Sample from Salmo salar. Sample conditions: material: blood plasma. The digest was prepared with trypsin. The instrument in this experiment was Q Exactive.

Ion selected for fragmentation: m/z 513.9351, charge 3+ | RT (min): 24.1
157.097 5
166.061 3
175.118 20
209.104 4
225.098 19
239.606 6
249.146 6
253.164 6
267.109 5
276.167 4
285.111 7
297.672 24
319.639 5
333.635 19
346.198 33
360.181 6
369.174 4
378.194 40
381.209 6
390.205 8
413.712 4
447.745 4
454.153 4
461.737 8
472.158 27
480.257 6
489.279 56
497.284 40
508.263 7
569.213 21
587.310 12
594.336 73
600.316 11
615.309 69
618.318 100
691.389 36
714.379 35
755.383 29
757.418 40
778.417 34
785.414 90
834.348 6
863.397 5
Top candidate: IRESEVAHEVNTR
Probability: 0.99
Mods: none
Elemental formula: C63H106N22O23
Calculated monoisotopic mass: 1538.7801 Da
Bonds covered: 8 of 12
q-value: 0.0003
Source protein: Apolipoprotein A-IV (LOC106569632, A0A1S3M1D4)
Protein positions: 54-66
Residues the ladder does not order: I1-E5
Annotated peaks: y1 = 175.118, internal-AH = 209.104, b2-NH3 = 253.164, internal-HE = 267.109, y2 = 276.167, y6^2 = 378.194, y3 = 390.205, y7^2 = 413.712, b8^2 = 461.737, y4 = 489.279, precursor-NH3^3 = 508.263, a5 = 587.310, y5-H2O = 600.316, b5 = 615.309, y5 = 618.318, b6 = 714.379, y6 = 755.383, a7 = 757.418, b7 = 785.414